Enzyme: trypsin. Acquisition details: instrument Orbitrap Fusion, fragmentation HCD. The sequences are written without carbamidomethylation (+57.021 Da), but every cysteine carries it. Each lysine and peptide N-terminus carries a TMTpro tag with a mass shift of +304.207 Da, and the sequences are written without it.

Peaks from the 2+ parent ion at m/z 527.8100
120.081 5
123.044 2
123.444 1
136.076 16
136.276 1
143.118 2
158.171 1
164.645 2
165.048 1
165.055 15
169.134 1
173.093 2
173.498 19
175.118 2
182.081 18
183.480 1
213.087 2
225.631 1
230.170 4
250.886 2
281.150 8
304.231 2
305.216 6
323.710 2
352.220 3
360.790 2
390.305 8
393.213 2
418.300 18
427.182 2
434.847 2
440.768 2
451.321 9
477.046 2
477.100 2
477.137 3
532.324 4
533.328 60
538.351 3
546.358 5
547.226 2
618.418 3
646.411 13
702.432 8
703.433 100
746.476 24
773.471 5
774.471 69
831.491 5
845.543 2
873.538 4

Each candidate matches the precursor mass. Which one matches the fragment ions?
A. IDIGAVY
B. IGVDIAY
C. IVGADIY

A - IDIGAVY. Totals of matched b and y ions: 8 for A, 3 for B and 3 for C.

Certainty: near certain
Assignments:
mz,ion
136.076,imm(Y)
182.081,y1
281.150,y2
305.216,whole tag
390.305,a1
418.300,b1
533.328,b2
618.418,a3
646.411,b3
703.433,b4
746.476,a5
774.471,b5
845.543,a6
873.538,b6